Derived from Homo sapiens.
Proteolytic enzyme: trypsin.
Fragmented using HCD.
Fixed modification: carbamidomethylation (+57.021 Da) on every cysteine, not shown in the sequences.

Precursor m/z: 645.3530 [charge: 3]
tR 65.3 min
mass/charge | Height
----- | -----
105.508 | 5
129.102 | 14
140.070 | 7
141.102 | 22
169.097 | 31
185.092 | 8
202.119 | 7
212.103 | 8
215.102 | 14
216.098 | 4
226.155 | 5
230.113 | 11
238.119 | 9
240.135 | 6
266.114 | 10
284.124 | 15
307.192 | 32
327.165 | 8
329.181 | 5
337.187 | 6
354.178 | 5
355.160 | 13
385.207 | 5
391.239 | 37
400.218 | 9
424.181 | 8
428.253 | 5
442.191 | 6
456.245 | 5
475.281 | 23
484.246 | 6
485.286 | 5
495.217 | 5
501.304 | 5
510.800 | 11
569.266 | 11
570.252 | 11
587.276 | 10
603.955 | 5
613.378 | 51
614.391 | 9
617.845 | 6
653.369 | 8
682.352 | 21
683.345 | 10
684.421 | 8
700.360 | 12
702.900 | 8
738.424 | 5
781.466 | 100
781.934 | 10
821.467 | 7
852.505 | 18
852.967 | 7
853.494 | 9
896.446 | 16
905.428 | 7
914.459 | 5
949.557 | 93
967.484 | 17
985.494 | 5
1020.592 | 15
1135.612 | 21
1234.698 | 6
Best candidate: QTAASAGLVDAPAPAPAAARK, 99%
Modifications: none
Molecular formula: C83H140N26O27
Calculated mass: 1933.0381 Da
Error: -0.5 ppm
Bonds covered: 12 of 20
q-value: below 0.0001
Organism: Homo sapiens
Residues the ladder does not order: Q1-T2, P14-A15, P16-K21
Fragment annotation:
781.466  y8
949.557  y10
613.378  y6
391.239  y8++
307.192  y6++
169.097  int(AP)
475.281  y10++
141.102  int(AP-CO)
1135.612  y12
682.352  b8-H2O
852.505  y9
967.484  b11-H2O
896.446  b10-H2O
284.124  b3-NH3
1020.592  y11
129.102  y1-H2O
215.102  int(VD)
355.160  b4-NH3
700.360  b8
569.266  b7-H2O
570.252  b7-NH3
230.113  b2
510.800  y11++
587.276  b7
781.934  y17++
212.103  b2-H2O
702.900  y15++
202.119  a2
852.967  y19++
240.135  int(APA)
337.187  int(APAP)
1234.698  y13
617.845  y13++
442.191  b5-NH3
329.181  int(SAGL)
738.424  y16++
385.207  int(GLVD)
985.494  b11
914.459  b10
354.178  b4-H2O
216.098  int(SAG)